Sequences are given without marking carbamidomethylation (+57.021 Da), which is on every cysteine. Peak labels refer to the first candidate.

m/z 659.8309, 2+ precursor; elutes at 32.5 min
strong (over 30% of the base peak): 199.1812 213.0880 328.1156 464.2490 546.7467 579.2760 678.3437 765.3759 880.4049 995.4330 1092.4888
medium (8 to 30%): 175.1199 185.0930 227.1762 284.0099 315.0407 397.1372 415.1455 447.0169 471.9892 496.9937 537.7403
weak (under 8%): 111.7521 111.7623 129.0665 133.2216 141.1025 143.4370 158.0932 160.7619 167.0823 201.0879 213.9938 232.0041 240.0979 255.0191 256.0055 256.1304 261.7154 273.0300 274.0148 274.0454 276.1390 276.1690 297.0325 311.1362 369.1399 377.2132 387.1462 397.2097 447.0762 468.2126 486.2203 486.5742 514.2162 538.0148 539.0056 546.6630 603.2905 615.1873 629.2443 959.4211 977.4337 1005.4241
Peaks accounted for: 175.1199 = y1 +R, 276.1690 = y2 +T, 377.2132 = y3 +T, 464.2490 = y4 +S, 579.2760 = y5 +D, 678.3437 = y6 +V, 765.3759 = y7 +S, 880.4049 = y8 +D, 995.4330 = y9 +D, 1092.4888 = y10 +P, 546.7467 = y10++, 603.2905 = y11++ +L, 227.1762 = b2 +LL, 158.0932 = y1-NH3, 537.7403 = y10-H2O++, 199.1812 = a2, 185.0930 = internal PD-CO, 213.0880 = internal PD, 328.1156 = internal PDD, 415.1455 = internal PDDS, 514.2162 = internal PDDSV, 629.2443 = internal PDDSVD
Rank 1: LLPDDSVDSTTR
Match probability: 99%
Molecular formula: C54H91N15O23
Theoretical neutral mass: 1317.6412 Da
Mass error: +4.6 ppm
Explained intensity: 80%
Bonds covered: 11 of 11
Protein: Serpin B10 (SERPINB10, P48595)
Residues: 169-180
Organism: Homo sapiens
Residues whose order the peaks leave open: none

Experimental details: The sample was obtained from Homo sapiens. Fragmented by HCD.